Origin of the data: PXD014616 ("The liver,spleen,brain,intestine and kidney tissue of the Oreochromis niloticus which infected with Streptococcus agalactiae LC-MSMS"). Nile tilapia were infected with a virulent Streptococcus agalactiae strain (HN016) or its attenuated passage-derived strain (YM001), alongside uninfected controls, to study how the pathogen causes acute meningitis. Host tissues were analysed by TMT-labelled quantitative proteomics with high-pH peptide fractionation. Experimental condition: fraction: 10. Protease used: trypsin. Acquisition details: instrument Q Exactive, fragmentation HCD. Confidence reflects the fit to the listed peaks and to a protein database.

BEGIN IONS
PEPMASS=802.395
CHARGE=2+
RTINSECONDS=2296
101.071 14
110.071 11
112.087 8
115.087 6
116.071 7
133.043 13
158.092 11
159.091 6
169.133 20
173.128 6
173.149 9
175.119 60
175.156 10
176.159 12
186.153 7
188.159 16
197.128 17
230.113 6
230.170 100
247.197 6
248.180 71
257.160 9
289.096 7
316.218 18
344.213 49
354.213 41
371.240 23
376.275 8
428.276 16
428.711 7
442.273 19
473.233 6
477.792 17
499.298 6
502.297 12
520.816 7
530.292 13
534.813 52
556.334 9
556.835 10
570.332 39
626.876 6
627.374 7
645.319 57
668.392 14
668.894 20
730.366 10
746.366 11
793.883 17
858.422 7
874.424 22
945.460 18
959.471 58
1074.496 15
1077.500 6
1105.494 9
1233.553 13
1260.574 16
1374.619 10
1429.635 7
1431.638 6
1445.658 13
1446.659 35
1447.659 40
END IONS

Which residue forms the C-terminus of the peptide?
Arginine, written R.

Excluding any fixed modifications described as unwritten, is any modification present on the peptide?
Yes, namely a TMT 6/10/11-plex tag on the N-terminus and carbamidomethylation on C7.

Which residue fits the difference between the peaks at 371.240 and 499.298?
Difference 128.058, in line with glutamine (Q) (residue mass 128.059).

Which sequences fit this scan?
#1 [TMT6plex]-NWDTQAC[Carbamidomethyl]QPVR (confidence 99%)

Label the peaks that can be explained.
* 175.119 = y1
* 371.240 = y3
* 499.298 = y4
* 730.366 = y6
* 858.422 = y7
* 959.471 = y8
* 1074.496 = y9
* 1260.574 = y10
* 344.213 = b1
* 530.292 = b2
* 645.319 = b3
* 746.366 = b4
* 874.424 = b5
* 945.460 = b6
* 1105.494 = b7
* 1233.553 = b8
* 158.092 = y1-NH3
* 257.160 = y2-NH3
* 354.213 = y3-NH3
* 316.218 = a1
* 502.297 = a2
* 1077.500 = a7
* 793.883 = precursor-NH3 2+
* 169.133 = int(PV-CO)
* 197.128 = int(PV)
* 230.113 = int(TQ)
* 289.096 = int(C[Carbamidomethyl]Q)
* 101.071 = imm(Q)
* 112.087 = imm(R-NH3)
* 133.043 = imm(C(cam))
* 159.091 = imm(W)
* 230.170 = cleaved tag